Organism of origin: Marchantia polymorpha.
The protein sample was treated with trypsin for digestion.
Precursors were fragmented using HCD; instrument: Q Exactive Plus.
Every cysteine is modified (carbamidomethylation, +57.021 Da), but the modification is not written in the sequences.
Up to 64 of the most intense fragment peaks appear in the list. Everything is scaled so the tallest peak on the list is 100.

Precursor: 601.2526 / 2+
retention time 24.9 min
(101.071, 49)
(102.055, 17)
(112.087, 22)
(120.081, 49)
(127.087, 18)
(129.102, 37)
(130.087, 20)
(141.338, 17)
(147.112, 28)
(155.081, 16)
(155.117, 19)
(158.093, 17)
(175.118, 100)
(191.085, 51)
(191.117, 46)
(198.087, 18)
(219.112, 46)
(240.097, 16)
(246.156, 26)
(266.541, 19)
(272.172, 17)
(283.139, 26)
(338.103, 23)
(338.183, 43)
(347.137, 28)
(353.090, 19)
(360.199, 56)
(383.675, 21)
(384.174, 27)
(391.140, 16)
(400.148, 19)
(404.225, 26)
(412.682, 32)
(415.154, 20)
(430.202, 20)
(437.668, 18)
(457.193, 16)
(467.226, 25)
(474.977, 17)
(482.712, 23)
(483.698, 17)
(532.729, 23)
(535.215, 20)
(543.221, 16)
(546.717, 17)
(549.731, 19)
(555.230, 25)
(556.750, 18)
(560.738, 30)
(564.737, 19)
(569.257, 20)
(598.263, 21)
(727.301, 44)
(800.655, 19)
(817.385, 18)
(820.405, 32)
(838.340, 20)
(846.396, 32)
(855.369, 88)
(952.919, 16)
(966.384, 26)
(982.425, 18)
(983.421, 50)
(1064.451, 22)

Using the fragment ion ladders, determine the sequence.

Precursor m/z 601.2526 at 2+ works out to 1200.491 Da neutral mass.

The y-ion series, read from the C-terminus, with a start of 19.018 (water plus a proton):
y1 175.118: +156.100 = R
y2 338.183: +163.065 = Y
y3 467.226: +129.043 = E
y4 598.263: +131.037 = M
y5 727.301: +129.038 = E
y6 855.369: +128.068 = Q
y7 983.421: +128.052 = Q
Spacing between the final y ion and MH+: 218.08 = possibly A + M(+15.99), or M + S (order not shown)

Putting the steps together: (218.08 Da)QQEMEYR. This is not a full sequence.

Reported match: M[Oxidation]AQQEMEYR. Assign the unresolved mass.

M[Oxidation]A accounts for the 218.08 gap (calc. 218.073).
Whole peptide: calculated 1200.490 Da, measured 1200.491.

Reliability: confident, 99%
Peak identities: 101.071 [Imm-Q]; 102.055 [Imm-E]; 112.087 [Imm-R-NH3]; 155.081 [b2-CH4SO]; 158.093 [y1-NH3]; 175.118 [y1]; 191.085 [a2]; 283.139 [b3-CH4SO]; 338.183 [y2]; 347.137 [b3]; 457.193 [b4-H2O]; 467.226 [y3]; 483.698 [y7-NH3 2+]; 598.263 [y4]; 727.301 [y5]; 838.340 [y6-NH3]; 855.369 [y6]; 966.384 [y7-NH3]; 983.421 [y7]